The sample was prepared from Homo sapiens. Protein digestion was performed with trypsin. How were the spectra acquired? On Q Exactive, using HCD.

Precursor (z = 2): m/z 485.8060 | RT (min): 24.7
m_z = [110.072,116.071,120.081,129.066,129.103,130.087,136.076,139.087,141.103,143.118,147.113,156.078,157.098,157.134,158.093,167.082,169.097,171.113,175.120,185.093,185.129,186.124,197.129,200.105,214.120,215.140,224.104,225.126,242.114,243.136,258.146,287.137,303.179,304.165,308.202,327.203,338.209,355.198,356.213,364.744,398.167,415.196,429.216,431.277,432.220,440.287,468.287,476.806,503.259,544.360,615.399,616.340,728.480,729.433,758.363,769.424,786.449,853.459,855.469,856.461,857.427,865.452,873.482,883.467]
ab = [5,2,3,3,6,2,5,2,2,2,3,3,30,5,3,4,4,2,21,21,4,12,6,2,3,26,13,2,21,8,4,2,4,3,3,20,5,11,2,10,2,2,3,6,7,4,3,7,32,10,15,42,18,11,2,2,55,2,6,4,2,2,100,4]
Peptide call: EILALKQR
Reliability: confident
Mods: none
Calculated mass: 969.5971 Da
Precursor error: +0.3 ppm
Matched intensity: 22%
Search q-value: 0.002
Organism: Homo sapiens
Neutral mass: 969.597 Da
Order not fixed by the main ion series: E1-I2
Marked peaks:
- 175.12: y(1)
- 303.18: y(2)
- 431.28: y(3)
- 544.36: y(4)
- 615.40: y(5)
- 308.20: y(5)²⁺
- 728.48: y(6)
- 364.74: y(6)²⁺
- 243.14: b(2)
- 158.09: y(1)-NH3
- 225.13: b(2)-H2O
- 338.21: b(3)-H2O
- 215.14: a(2)
- 476.81: prec-H2O²⁺